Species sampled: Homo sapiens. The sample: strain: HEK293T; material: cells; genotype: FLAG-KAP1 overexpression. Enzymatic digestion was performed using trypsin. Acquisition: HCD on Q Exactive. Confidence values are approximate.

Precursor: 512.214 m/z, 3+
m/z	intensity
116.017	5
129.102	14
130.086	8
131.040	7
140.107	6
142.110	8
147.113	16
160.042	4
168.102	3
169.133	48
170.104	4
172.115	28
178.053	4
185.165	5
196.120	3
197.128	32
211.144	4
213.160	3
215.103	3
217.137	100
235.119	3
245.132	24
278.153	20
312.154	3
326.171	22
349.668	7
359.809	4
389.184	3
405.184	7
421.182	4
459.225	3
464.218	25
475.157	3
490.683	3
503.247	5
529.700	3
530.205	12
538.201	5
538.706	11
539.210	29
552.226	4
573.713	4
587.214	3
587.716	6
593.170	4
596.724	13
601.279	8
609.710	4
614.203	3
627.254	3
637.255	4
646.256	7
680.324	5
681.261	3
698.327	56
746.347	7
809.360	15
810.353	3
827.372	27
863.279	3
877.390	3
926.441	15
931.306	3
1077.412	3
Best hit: none found
Precursor neutral mass: 1533.620 Da